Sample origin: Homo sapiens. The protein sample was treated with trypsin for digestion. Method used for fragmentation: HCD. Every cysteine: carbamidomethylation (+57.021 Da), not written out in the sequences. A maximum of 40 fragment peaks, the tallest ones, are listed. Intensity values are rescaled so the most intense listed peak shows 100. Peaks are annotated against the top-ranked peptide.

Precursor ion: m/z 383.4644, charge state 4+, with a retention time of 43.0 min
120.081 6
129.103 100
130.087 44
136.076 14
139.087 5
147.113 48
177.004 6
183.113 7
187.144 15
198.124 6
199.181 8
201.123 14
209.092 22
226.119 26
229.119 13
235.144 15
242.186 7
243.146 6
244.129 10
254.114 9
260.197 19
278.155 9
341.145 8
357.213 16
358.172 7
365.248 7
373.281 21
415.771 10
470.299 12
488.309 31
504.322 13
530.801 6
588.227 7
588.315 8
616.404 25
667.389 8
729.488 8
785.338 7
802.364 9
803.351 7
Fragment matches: 147.113 y1 +K | 260.197 y2 +L | 373.281 y3 +L | 187.144 y3²⁺ | 488.309 y4 +D | 616.404 y5 +K | 729.488 y6 +L | 365.248 y6²⁺ | 415.771 y7²⁺ +T | 530.801 y9²⁺ +N[Deamidated]D | 588.315 y10²⁺ +D | 802.364 b7 | 129.103 y1-H2O | 130.087 y1-NH3 | 242.186 y2-H2O | 470.299 y4-H2O | 785.338 b7-NH3 | 201.123 int(DL-CO) | 229.119 int(DL) | 243.146 int(NK) | 244.129 int(KD) | 357.213 int(LKD) | 358.172 int(NKD)
Candidates, best first:
1. LNKDN[Deamidated]DTLKDLLK (0.75)
2. LN[Deamidated]KDNDTLKDLLK (0.20)
Neutral mass: 1529.828 Da